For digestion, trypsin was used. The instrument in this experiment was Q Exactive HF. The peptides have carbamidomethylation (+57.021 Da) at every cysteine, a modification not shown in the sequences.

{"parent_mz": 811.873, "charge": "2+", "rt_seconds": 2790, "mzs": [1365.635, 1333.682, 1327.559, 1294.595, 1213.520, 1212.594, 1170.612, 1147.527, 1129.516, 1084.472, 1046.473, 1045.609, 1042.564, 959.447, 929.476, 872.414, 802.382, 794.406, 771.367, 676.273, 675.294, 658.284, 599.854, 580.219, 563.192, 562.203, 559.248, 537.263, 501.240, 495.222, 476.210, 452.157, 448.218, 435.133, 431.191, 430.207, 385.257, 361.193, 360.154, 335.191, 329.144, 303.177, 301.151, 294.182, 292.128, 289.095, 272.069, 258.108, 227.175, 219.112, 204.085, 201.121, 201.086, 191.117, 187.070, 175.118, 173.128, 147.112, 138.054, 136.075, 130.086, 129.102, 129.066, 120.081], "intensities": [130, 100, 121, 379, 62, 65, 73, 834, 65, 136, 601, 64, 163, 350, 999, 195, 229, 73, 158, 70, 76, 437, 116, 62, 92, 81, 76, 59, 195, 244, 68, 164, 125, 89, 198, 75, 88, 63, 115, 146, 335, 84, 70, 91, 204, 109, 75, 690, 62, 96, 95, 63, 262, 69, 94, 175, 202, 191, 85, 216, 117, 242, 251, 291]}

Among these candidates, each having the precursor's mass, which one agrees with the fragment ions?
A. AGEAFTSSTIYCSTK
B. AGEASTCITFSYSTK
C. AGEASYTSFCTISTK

A. Matched b and y fragment ions: 15 for A, 7 for B and 7 for C.

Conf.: 99%
Peaks accounted for:
| m/z | ion |
|---|---|
| 1147.527 | y10 |
| 258.108 | b3 |
| 1046.473 | y9 |
| 658.284 | y5 |
| 1294.595 | y11 |
| 959.447 | y8 |
| 329.144 | b4 |
| 120.081 | Imm-F |
| 201.086 | internal EA |
| 129.066 | b2 |
| 495.222 | y4 |
| 129.102 | y1-H2O |
| 136.075 | Imm-Y |
| 872.414 | y7 |
| 147.112 | y1 |
| 771.367 | y6 |
| 335.191 | y3 |
| 1365.635 | y12 |
| 448.218 | a5 |
| 130.086 | y1-NH3 |
| 219.112 | internal AF |
| 187.070 | internal GE |
| 559.248 | b6-H2O |
| 301.151 | a4 |
| 191.117 | internal AF-CO |
| 476.210 | b5 |
| 1129.516 | y10-H2O |